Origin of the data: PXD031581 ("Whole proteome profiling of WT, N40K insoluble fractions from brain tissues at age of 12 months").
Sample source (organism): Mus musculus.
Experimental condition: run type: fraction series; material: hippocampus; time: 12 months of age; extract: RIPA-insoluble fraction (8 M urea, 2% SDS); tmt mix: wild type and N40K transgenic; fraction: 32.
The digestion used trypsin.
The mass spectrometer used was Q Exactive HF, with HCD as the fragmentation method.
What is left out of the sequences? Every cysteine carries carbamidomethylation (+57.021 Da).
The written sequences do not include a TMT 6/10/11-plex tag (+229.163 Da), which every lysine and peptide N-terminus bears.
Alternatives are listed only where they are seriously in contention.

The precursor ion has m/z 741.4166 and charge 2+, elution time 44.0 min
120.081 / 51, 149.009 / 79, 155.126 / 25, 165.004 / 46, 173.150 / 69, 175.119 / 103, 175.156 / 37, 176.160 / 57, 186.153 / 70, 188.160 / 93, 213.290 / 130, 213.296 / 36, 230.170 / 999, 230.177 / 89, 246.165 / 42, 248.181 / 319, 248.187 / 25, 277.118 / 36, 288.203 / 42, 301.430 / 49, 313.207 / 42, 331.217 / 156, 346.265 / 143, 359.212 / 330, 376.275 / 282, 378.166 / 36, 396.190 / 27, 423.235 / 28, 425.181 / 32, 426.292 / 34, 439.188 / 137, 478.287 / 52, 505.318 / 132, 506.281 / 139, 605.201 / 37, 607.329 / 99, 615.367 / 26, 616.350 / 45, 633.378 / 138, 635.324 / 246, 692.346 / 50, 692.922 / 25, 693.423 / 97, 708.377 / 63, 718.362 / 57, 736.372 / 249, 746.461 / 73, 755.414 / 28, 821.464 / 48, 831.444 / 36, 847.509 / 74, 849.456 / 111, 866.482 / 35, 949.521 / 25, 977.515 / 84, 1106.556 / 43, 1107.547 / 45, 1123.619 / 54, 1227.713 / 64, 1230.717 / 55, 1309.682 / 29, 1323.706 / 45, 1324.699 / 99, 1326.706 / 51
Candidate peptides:
1) EFETLQEK, probability 0.99
Elemental formula: C61[13C]8H110N12[15N]2O21
Precursor mass error: +0.5 ppm
Matched intensity: 60%
Backbone bonds with an ion: 7 of 7
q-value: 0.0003
Protein match: Laminin subunit alpha-3 (Lama3, Q61789)
Location: 1898-1905
Species: Mus musculus
Measured neutral mass: 1480.819 Da
Order not fixed by the main ion series: none
Fragment ions: [(120.081, "imm(F)"), (230.170, "tag ion"), (277.118, "internal-FE"), (331.217, "a1"), (359.212, "b1"), (376.275, "y1"), (378.166, "internal-FET"), (478.287, "a2"), (505.318, "y2"), (506.281, "b2"), (607.329, "a3"), (615.367, "y3-H2O"), (616.350, "y3-NH3"), (633.378, "y3"), (635.324, "b3"), (708.377, "a4"), (718.362, "b4-H2O"), (736.372, "b4"), (746.461, "y4"), (821.464, "a5"), (831.444, "b5-H2O"), (847.509, "y5"), (849.456, "b5"), (949.521, "a6"), (977.515, "b6"), (1106.556, "b7"), (1123.619, "y7")]